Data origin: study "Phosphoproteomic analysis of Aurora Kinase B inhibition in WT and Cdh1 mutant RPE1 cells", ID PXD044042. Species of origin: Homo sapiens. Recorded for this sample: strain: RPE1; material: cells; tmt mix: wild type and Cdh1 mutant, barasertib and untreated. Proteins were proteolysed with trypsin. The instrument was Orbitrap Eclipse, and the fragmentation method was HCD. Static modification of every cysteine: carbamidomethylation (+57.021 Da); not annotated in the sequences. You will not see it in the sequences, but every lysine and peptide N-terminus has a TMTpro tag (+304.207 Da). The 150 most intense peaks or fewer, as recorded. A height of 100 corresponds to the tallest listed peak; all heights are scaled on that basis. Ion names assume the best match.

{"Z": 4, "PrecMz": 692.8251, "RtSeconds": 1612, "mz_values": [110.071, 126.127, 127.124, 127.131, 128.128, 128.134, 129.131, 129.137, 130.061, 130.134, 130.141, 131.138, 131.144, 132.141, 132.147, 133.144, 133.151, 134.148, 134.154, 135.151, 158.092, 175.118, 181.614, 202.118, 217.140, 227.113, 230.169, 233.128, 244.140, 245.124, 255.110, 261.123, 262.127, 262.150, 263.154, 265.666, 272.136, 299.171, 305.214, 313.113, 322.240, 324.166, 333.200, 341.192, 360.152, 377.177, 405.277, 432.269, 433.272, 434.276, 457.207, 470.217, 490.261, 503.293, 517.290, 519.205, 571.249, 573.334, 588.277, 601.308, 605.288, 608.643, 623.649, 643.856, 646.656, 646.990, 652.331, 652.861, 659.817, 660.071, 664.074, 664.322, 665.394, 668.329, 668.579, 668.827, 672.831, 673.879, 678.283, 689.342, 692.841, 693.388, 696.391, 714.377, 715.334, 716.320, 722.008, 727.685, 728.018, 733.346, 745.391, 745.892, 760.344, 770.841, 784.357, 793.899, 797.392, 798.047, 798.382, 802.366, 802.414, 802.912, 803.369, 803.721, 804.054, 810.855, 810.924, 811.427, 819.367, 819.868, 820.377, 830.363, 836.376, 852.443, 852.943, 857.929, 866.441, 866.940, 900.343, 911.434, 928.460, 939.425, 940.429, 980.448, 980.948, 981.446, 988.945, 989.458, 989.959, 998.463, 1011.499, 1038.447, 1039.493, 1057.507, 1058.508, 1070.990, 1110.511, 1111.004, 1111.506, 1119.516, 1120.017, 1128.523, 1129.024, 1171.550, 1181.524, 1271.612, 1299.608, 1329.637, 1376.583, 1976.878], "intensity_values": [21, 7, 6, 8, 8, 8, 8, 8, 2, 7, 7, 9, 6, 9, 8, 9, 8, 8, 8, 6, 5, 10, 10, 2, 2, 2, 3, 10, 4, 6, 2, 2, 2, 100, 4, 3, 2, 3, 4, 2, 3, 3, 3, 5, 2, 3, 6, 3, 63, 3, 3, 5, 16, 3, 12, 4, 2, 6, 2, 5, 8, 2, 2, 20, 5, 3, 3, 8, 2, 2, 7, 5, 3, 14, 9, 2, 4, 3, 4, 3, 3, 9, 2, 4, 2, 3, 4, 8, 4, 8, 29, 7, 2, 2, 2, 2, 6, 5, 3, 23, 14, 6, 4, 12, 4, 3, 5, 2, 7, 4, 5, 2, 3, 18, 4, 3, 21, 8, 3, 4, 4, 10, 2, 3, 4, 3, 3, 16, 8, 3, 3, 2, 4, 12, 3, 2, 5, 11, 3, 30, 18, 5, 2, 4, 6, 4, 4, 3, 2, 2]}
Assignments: y1 +R at 175.118, y2 +S at 262.150, y3 +D at 377.177, y4 +L at 490.261, y5 +D at 605.288, y6 +Q at 733.346, y7 +S(+79.97) at 900.343, y8 2+ +H at 519.205, y17 2+ at 1038.447, b1 +Q at 433.272, b6 2+ at 517.290, b10 2+ at 745.391, b11 2+ +N at 802.414, b12 2+ +Q at 866.441, b13 3+ +H at 623.649, b15 3+ +S(+79.97)Q at 722.008, b16 3+ +D at 760.344, b18 3+ +LD at 836.376, y1-NH3 at 158.092, y2-H2O at 244.140, y2-NH3 at 245.124, y3-NH3 at 360.152, y6-H2O at 715.334, y6-NH3 at 716.320, y7-H3PO4 at 802.366, y8-H3PO4 at 939.425, y8-H3PO4 2+ at 470.217, y10-H3PO4 at 1181.524, y13-H3PO4 2+ at 770.841, y14-H3PO4 2+ at 819.367, y17-H3PO4 2+ at 989.458, y18-H3PO4 2+ at 1070.990, y19-H3PO4 2+ at 1119.516, b11-NH3 2+ at 793.899, b12-NH3 2+ at 857.929, a1 at 405.277, a3 at 665.394, p-H3PO4 4+ at 668.329, int. PY-CO at 233.128, int. PY at 261.123, int. PSR at 341.192, int. PPFD at 457.207, int. PPFDN at 571.249, int. PYPSR at 601.308, imm H at 110.071, cleaved tag at 305.214, tag reporter at 126.127, tag reporter at 127.124, tag reporter at 127.131, tag reporter at 128.128, tag reporter at 128.134, tag reporter at 129.131, tag reporter at 129.137, tag reporter at 130.134, tag reporter at 130.141, tag reporter at 131.138, tag reporter at 131.144, tag reporter at 132.141, tag reporter at 132.147, tag reporter at 133.144, tag reporter at 133.151, tag reporter at 134.148, tag reporter at 134.154, tag reporter at 135.151, y2 isotope at 263.154, b1 isotope at 434.276, p-H3PO4 4+ isotope at 668.579, p-H3PO4 4+ 2nd isotope at 668.827, b10 2+ isotope at 745.892, b11 2+ isotope at 802.912, y7-H3PO4 isotope at 803.369, y14-H3PO4 2+ isotope at 819.868, y14-H3PO4 2+ 2nd isotope at 820.377, b12 2+ isotope at 866.940, y8-H3PO4 isotope at 940.429, y17-H3PO4 2+ isotope at 989.959, y19-H3PO4 2+ isotope at 1120.017
Candidate peptides:
- QPYPSRPPFDNQHS(+79.97)QDLDSR, 0.99
PTMs: phosphorylation on S14 | Chemical formula: C110[13C]7H176N33[15N]2O41P | Monoisotopic mass: 2767.2676 Da | Error: +1.3 ppm | Explained intensity: 70% | Bonds covered: 13 of 19 | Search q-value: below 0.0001 | Protein match: Tight junction protein 1 (TJP1, Q07157) | Location: 1098-1117 | Neutral mass: 2767.271 Da